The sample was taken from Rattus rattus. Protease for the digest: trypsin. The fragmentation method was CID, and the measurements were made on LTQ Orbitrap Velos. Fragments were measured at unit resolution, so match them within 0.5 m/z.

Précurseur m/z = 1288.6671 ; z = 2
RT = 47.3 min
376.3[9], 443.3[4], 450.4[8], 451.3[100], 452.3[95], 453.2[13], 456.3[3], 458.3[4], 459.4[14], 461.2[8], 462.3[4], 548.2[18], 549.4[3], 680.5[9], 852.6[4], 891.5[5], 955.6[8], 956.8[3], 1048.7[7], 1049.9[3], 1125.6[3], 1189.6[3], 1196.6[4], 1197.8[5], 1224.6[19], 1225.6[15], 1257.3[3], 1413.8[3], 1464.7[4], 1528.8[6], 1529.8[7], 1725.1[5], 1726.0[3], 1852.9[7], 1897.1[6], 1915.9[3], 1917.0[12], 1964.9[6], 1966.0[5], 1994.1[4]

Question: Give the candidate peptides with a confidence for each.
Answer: (+304.21)-FLDGDEM(+15.99)TLADC(+57.02)NLLPK(+304.21) - secure

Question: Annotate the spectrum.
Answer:
y_1 451.3
y_2 548.2
y_6 1048.7
y_12 1725.1
y_14 1897.1
b_3 680.5
b_5 852.6
b_10 1413.8
b_11 1528.8
b_14 1915.9
y_15-H2O 1994.1
y_6+i 1049.9
b_11+i 1529.8
y_12+i 1726.0

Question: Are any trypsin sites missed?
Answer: Missed cleavages: none.

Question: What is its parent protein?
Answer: Chloride intracellular channel protein 4 (Clic4, Q9Z0W7, Rattus norvegicus), residues 178 to 194.